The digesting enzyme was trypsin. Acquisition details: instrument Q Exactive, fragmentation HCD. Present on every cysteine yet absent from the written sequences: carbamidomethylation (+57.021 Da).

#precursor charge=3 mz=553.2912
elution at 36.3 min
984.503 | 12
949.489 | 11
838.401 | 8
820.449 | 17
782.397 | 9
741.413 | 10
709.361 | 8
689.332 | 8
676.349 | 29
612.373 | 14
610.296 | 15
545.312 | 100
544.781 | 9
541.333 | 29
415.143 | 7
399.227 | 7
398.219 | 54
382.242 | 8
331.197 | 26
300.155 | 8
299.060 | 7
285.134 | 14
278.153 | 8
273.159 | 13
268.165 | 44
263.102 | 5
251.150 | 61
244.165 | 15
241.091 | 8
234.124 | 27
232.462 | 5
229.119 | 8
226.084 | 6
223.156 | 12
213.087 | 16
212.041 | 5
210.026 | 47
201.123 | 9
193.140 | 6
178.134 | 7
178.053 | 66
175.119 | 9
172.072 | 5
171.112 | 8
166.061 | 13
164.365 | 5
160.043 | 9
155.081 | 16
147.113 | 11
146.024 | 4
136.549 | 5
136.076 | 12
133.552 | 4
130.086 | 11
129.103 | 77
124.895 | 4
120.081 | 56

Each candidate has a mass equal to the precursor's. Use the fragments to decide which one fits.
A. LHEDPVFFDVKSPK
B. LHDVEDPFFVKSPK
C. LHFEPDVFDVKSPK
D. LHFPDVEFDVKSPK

Option D.

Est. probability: 99%
Assignments: F immonium = 120.081, y1-H2O = 129.103, y1-NH3 = 130.086, y1 = 147.113, a2 = 223.156, y2 = 244.165, b2 = 251.150, y3 = 331.197, b3 = 398.219, y5-NH3 = 541.333, b5 = 610.296, b6 = 709.361, y7 = 820.449, b7 = 838.401, y8 = 949.489